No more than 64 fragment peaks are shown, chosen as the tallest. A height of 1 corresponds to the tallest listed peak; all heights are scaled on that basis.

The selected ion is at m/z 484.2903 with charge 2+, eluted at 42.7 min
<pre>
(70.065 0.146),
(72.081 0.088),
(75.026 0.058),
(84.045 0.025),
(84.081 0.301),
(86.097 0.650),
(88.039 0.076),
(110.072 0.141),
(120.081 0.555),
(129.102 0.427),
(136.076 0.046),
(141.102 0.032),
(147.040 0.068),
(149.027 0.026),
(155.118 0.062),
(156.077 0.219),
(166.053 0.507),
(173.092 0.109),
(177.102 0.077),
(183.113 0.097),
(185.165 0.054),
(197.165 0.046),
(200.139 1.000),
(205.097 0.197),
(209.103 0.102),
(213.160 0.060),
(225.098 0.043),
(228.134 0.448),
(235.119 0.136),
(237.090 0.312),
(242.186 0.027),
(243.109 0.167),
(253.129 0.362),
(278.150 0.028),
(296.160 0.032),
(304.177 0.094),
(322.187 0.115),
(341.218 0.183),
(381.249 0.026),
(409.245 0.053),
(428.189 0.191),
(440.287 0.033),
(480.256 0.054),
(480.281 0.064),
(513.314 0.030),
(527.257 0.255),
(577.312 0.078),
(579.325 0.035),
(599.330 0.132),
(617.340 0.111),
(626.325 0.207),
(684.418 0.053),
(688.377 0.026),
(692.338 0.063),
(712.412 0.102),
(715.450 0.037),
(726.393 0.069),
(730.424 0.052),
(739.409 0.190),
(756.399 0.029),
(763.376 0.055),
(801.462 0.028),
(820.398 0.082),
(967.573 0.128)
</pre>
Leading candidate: KIFVGGIPH
How sure: almost certain
Other candidates: none close
Modifications: none; Theoretical neutral mass: 966.5651 Da; Bonds covered: 5 of 8; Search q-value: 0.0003; Protein match: DAZ-associated protein 1 (DAZAP1, Q96EP5); Protein's organism: Homo sapiens; Measured neutral mass: 966.566 Da; Order not fixed by the main ion series: K1-I2, G5-I7
Fragment ions: 70.07 -> imm(P); 72.08 -> imm(V); 84.08 -> imm(K-NH3); 86.10 -> imm(L/I); 110.07 -> imm(H); 120.08 -> imm(F); 156.08 -> y1; 228.13 -> int GGI; 235.12 -> y2-H2O; 242.19 -> b2; 253.13 -> y2; 480.26 -> y5; 579.33 -> y6; 715.45 -> b7; 726.39 -> y7; 967.57 -> precursor
Probable second peptide in the scan: HAIPPTLAM[+15.9949]/2 at m/z 483.76, with 166.05 -> y1; 209.10 -> b2; 237.09 -> y2; 322.19 -> b3; 617.34 -> b6; 730.42 -> b7; 801.46 -> b8

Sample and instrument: Species in the dataset: Homo sapiens and Human immunodeficiency virus 1. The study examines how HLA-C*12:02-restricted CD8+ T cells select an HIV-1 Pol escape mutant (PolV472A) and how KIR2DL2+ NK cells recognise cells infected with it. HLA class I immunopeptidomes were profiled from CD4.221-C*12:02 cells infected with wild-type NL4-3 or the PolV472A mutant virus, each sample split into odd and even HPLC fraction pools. Recorded for this sample: strain: CD4.221-C*12:02; material: B lymphoblastoid cells; treatment: HIV-1 NL4-3 PolV472A infection; genotype: virus Pol V472A mutant; time: 3 days post infection; extract: HLA class I peptides (W6/32 immunoprecipitation); fraction: even fraction pool. The workflow contained no protease digestion step. The measurements were made on Q Exactive HF.